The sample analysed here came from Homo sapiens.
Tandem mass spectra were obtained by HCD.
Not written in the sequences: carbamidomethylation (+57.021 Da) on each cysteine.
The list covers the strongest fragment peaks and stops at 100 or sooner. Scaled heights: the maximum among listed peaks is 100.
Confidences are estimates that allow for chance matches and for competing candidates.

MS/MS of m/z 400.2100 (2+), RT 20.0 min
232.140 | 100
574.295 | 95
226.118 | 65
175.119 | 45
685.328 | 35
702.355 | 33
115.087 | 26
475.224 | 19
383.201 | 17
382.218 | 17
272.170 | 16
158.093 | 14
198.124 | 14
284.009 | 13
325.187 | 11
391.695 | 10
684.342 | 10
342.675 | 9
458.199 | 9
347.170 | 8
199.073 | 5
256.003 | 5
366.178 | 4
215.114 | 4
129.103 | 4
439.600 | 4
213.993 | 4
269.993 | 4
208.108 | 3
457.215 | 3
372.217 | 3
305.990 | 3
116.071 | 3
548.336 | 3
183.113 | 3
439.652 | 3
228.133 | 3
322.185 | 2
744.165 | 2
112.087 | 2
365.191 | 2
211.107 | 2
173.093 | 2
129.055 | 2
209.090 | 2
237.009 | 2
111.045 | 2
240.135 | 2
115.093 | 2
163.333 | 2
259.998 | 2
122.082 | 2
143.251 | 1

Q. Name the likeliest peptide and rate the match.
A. PQVQDGR
Match confidence: 90%
Competing matches: none close

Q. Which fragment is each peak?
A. 112.087 Imm-R-NH3 | 158.093 y1-NH3 | 175.119 y1 | 198.124 a2 | 208.108 b2-H2O | 209.090 b2-NH3 | 215.114 y2-NH3 | 226.118 b2 | 228.133 int(QV) | 232.140 y2 | 325.187 b3 | 342.675 y6-H2O^2+ | 347.170 y3 | 391.695 precursor-NH3^2+ | 457.215 y4-H2O | 458.199 y4-NH3 | 475.224 y4 | 574.295 y5 | 684.342 y6-H2O | 685.328 y6-NH3 | 702.355 y6

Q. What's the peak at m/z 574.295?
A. Assignment for m/z 574.295: y5, i.e. the last 5 residues (VQDGR), charge 1+.